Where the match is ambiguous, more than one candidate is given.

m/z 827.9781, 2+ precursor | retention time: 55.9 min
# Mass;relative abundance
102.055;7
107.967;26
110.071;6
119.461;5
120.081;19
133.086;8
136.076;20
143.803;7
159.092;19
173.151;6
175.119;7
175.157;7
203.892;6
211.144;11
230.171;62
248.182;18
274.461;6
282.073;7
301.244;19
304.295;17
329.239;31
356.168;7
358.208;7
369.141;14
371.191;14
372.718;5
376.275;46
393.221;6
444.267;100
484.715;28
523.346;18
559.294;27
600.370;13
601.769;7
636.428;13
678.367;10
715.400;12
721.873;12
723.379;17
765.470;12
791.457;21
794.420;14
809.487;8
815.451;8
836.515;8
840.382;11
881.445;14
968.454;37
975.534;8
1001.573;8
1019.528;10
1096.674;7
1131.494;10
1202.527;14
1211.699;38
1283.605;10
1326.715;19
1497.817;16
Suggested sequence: (tmt)-VN(deam)DFLAEIFK(tmt)
Confidence: 0.99
Modified residues: a TMT 6/10/11-plex tag on the N-terminus, deamidation on N2 and a TMT 6/10/11-plex tag on K10; Elemental formula: C73[13C]8H125N13[15N]2O21; Monoisotopic mass: 1653.9384 Da; Mass error: +2.0 ppm; Bonds covered: 8 of 9; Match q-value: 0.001; Protein match: Cytoskeleton-associated protein 5 (Ckap5, A0A8I6ALB1); Protein positions: 1837-1846; Neutral mass: 1653.942 Da; Order not fixed by the main ion series: F4-L5
Peak labels:
102.055: Imm-E
120.081: Imm-F
230.171: whole tag
301.244: a1
329.239: b1
376.275: y1
444.267: b2
523.346: y2
559.294: b3
636.428: y3
765.470: y4
836.515: y5
1019.528: b7
1096.674: y7
1211.699: y8
1326.715: y9

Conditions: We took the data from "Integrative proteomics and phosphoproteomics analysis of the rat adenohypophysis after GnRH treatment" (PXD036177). The specimen is from Rattus norvegicus. Recorded for this sample: material: adenohypophysis; multiplexed conditions: negative control and GnRH (gonadorelin) treated. Cleavage enzyme: trypsin. Note that the data were acquired on Q Exactive HF with HCD fragmentation.